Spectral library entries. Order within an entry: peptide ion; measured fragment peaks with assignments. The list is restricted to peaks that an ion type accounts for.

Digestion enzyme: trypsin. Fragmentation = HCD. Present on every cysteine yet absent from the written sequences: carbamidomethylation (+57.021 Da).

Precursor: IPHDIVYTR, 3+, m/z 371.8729
(110.072 55) imm(H)
(136.076 47) imm(Y)
(175.119 100) y1
(276.166 20) y2
(350.145 19) int PHD
(439.228 58) y3
(452.237 36) y7++
(463.232 22) b4
(766.407 29) y6
Estimated confidence: firm

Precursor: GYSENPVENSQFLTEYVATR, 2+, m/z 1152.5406
(136.076 18) imm(Y)
(175.119 31) y1
(217.083 23) int SE
(308.124 18) b3
(311.171 21) int NPV
(326.171 30) int PVE
(331.124 53) int SEN
(347.204 79) y3
(419.156 24) b4-H2O
(440.212 21) int ENPV
(446.271 26) y4
(533.195 21) b5-H2O
(609.335 50) y5
(738.375 40) y6
(839.429 75) y7
(868.432 19) y15-H2O++
(876.379 19) b8
(877.443 50) y15++
(952.510 54) y8
(1099.580 72) y9
(1227.629 35) y10
(1314.660 63) y11
(1428.710 100) y12
(1540.740 24) y13-NH3
(1557.761 92) y13
(1753.867 89) y15
Estimated confidence: firm